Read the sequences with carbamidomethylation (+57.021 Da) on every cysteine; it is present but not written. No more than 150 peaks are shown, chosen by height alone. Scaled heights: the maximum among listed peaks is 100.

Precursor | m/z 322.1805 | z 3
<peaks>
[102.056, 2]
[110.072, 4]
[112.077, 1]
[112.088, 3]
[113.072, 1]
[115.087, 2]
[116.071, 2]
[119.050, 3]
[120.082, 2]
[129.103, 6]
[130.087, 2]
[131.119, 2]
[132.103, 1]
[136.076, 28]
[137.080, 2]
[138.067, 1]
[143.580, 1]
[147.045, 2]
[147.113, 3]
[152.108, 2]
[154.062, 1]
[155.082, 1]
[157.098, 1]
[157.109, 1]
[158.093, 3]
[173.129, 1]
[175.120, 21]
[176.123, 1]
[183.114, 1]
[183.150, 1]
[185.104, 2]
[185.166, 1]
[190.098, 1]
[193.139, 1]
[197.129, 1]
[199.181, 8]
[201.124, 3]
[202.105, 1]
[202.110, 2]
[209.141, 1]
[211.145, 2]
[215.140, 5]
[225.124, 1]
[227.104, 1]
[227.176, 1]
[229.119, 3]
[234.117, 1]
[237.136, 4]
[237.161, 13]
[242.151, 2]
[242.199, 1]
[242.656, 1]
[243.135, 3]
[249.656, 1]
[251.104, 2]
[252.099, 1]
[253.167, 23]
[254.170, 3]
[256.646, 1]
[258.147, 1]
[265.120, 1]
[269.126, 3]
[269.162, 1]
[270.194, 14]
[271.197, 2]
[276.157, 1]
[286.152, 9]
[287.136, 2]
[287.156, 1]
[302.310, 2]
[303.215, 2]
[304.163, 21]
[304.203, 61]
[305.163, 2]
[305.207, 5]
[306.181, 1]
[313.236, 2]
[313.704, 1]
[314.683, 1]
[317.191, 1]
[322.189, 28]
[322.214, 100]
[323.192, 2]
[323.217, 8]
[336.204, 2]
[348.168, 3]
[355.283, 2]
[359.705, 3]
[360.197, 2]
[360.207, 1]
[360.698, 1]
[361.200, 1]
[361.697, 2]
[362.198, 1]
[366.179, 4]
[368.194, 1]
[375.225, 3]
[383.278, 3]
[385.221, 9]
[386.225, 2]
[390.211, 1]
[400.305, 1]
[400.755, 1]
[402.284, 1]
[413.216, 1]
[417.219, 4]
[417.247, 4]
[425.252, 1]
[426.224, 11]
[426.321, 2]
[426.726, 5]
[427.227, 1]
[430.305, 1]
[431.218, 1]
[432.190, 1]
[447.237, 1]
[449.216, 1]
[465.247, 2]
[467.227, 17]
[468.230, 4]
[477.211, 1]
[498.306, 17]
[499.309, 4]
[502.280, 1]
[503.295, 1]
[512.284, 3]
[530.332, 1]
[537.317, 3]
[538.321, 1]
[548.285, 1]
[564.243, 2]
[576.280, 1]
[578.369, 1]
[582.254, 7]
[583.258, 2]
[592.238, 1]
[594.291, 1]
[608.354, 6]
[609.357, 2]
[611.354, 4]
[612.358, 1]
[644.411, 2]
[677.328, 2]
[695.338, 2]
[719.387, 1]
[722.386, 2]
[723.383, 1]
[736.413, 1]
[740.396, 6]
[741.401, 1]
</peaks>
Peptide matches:
1) LRLDYER [confident]
Modified residues: none
Mass error: +6.1 ppm
Explained intensity: 38%
Bond coverage: 6 of 6
Species: Bos taurus
Assigned peaks: 102.056 is immonium E, 112.088 is immonium R-NH3, 136.076 is immonium Y, 137.080 is immonium Y isotope, 143.580 is y2-H2O++, 157.109 is y1-H2O+, 158.093 is y1-NH3+, 175.120 is y1+, 176.123 is y1+ isotope, 201.124 is int. LD-CO, 229.119 is int. LD, 234.117 is y3++, 242.199 is a2+, 249.656 is b4++, 253.167 is b2-NH3+, 254.170 is b2-NH3+ isotope, 270.194 is b2+, 271.197 is b2+ isotope, 286.152 is y2-H2O+, 287.136 is y2-NH3+, 287.156 is y2-H2O+ isotope, 304.163 is y2+, 305.163 is y2+ isotope, 355.283 is a3+, 383.278 is b3+, 385.221 is int. RLD, 386.225 is int. RLD isotope, 417.219 is y6-H2O++, 426.224 is y6++, 426.726 is y6++ isotope, 427.227 is y6++ 2nd isotope, 449.216 is y3-H2O+, 467.227 is y3+, 468.230 is y3+ isotope, 498.306 is b4+, 499.309 is b4+ isotope, 548.285 is int. RLDY, 564.243 is y4-H2O+, 582.254 is y4+, 583.258 is y4+ isotope, 677.328 is y5-H2O+, 695.338 is y5+

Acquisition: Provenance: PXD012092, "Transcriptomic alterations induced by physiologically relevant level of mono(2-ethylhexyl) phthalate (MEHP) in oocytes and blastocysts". Derived from Bos taurus. Sample conditions: material: in vitro matured oocytes (pool of 200). Protease: trypsin. Note that the instrument was Q Exactive.